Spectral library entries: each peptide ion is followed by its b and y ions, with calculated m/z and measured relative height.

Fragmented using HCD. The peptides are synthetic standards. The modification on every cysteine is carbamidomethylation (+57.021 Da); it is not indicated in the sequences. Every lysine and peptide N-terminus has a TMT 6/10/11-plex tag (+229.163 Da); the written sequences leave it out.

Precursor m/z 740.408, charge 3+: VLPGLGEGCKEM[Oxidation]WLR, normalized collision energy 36
```
(175.12 52) <y1>
(288.20 6) <y2>
(329.24 100) <b1>
(442.32 95) <b2>
(474.28 8) <y3>
(539.38 1) <b3>
(596.40 21) <b4>
(621.32 4) <y4>
(662.84 8) <y8^2>
(709.48 14) <b5>
(755.87 2) <y10^2>
(766.50 11) <b6>
(799.95 26) <b11^2>
(840.92 4) <y12^2>
(873.47 7) <b12^2>
(889.45 26) <y13^2>
(895.55 14) <b7>
(945.99 9) <y14^2>
(966.51 5) <b13^2>
(1023.05 6) <b14^2>
(1623.82 1) <y11>
```

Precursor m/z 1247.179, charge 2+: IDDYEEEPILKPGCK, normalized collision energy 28
```
(343.25 5) <b1>
(376.28 6) <y1>
(458.28 21) <b2>
(536.31 5) <y2>
(573.31 36) <b3>
(685.93 6) <y8^2>
(690.38 100) <y4>
(736.37 5) <b4>
(814.98 6) <y10^2>
(865.41 14) <b5>
(902.49 18) <b11^2>
(961.03 20) <y12^2>
(994.46 17) <b6>
(1018.54 25) <y13^2>
(1047.64 25) <y5>
(1076.06 5) <y14^2>
(1123.50 38) <b7>
(1160.72 10) <y6>
(1333.64 10) <b9>
(1370.86 34) <y8>
(1446.72 13) <b10>
(1499.90 8) <y9>
(1803.98 18) <b11>
```

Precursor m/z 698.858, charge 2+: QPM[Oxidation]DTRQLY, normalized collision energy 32
```
(182.08 3) <y1>
(295.17 2) <y2>
(358.23 48) <b1>
(455.28 1) <b2>
(487.75 6) <b6^2>
(520.25 2) <y8^2>
(551.78 3) <b7^2>
(579.32 4) <y4>
(602.32 1) <b3>
(608.32 7) <b8^2>
(680.37 100) <y5>
(717.34 26) <b4>
(795.40 3) <y6>
(818.39 2) <b5>
(1039.49 17) <y8>
```

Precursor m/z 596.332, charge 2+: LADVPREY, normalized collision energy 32
```
(182.08 3) <y1>
(343.25 12) <b1>
(414.29 5) <b2>
(441.27 12) <b6^2>
(505.80 8) <b7^2>
(529.32 100) <b3>
(564.28 13) <y4>
(628.39 37) <b4>
(663.35 84) <y5>
(778.37 4) <y6>
(849.41 18) <y7>
```

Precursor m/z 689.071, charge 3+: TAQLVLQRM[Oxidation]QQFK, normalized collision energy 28
```
(331.22 48) <b1>
(376.28 67) <y1>
(402.26 33) <b2>
(523.34 52) <y2>
(530.31 81) <b3>
(570.36 29) <b8^2>
(643.40 95) <b4>
(651.40 33) <y3>
(742.47 100) <b5>
(779.46 33) <y4>
(845.47 14) <b12^2>
(855.55 43) <b6>
(868.00 5) <y12^2>
(926.50 5) <y5>
(983.61 24) <b7>
(1689.93 14) <b12>
```

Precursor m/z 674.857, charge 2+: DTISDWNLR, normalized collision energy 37
```
(175.12 32) <y1>
(288.20 6) <y2>
(345.20 17) <b1>
(402.25 3) <y3>
(446.24 18) <b2>
(559.33 16) <b3>
(588.33 87) <y4>
(646.36 14) <b4>
(703.35 3) <y5>
(761.39 100) <b5>
(790.38 11) <y6>
(903.47 9) <y7>
(947.47 12) <b6>
(1004.52 33) <y8>
(1061.51 20) <b7>
(1174.59 10) <b8>
```

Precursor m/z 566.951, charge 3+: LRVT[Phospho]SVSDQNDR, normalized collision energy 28
```
(175.12 89) <y1>
(250.18 23) <b2^2>
(299.72 15) <b3^2>
(367.66 4) <y6^2>
(390.22 50) <b4^2>
(404.19 6) <y3>
(433.74 8) <b5^2>
(483.27 48) <b6^2>
(532.25 100) <y4>
(584.30 96) <b8^2>
(647.27 19) <y5>
(648.33 8) <b9^2>
(705.35 13) <b10^2>
(734.31 83) <y6>
(762.87 47) <b11^2>
(833.37 19) <y7>
(920.41 67) <y8>
```